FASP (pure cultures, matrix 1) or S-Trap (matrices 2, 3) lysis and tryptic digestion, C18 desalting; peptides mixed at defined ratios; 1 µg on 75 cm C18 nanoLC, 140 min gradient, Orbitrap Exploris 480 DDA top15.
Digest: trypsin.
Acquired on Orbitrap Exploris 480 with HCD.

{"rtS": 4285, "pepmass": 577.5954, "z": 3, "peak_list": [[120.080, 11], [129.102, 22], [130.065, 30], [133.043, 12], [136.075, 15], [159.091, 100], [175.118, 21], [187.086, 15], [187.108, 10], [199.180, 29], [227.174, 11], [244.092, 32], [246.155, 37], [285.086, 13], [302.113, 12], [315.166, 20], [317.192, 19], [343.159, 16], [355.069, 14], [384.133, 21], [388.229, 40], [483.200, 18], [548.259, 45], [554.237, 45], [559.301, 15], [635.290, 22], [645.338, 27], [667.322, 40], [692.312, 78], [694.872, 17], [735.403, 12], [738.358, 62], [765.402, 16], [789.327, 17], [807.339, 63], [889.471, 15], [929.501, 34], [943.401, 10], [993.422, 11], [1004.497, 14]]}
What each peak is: 175.12 is y1 +R; 246.16 is y2 +A; 317.19 is y3 +A; 388.23 is y4 +A; 548.26 is y5 +C(cam); 635.29 is y6 +S; 692.31 is y7 +G; 807.34 is y8 +D; 993.42 is y9 +W; 384.13 is b3 +MDH; 483.20 is b4 +V; 554.24 is b5 +A; 667.32 is b6 +I; 738.36 is b7 +A; 789.33 is y8-18; 302.11 is internal WD; 133.04 is Imm-C(cam); 159.09 is Imm-W
Best candidate: MDHVAIAWDGSC(cam)AAAR
Confidence: confident
Mods: carbamidomethylation on C12
Elemental formula: C72H111N23O23S2
Error: -1.2 ppm
Explained intensity: 62%
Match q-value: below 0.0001
Residues the ladder does not order: M1-H3